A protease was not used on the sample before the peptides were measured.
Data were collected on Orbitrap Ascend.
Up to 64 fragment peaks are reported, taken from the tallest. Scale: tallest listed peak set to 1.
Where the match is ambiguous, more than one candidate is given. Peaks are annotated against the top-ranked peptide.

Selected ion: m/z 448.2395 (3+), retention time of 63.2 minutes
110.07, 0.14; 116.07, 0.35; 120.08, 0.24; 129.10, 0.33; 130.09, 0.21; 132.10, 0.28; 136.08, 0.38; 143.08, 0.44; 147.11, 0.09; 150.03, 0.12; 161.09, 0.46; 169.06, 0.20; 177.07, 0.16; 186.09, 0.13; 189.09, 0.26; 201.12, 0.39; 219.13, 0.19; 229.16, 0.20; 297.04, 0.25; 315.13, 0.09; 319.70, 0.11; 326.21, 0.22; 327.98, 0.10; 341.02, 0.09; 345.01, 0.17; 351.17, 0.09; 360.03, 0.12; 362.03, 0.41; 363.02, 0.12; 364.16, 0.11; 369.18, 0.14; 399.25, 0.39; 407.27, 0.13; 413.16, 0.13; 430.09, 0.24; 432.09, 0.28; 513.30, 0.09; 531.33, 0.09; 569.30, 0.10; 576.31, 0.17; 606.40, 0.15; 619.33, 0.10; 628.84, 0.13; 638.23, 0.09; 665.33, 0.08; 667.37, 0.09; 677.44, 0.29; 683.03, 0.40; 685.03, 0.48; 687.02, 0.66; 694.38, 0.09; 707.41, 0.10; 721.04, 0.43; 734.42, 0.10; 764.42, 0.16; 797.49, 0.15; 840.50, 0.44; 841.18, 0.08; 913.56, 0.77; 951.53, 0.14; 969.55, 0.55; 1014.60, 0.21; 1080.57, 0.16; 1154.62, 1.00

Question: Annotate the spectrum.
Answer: y1 +K (147.11), y3 +FL (407.27), y5 +AK (606.40), y6 +A (677.44), y7 +Y (840.50), y8 +E (969.55), y10 +GQ (1154.62), b2 +ST (189.09), y1-H2O (129.10), y1-NH3 (130.09), y8-H2O (951.53), y9-NH3 (1080.57), y10-NH3^2 (569.30), y11-H2O^2 (619.33), a2 (161.09), int(GQE) (315.13), Imm-F (120.08), Imm-Y (136.08)

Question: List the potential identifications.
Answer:
1. STGQEYAAKFLK 99%

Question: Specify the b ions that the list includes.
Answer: b2.

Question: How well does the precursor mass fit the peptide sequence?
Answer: Theory gives m/z 448.2382; the error is then +2.8 ppm.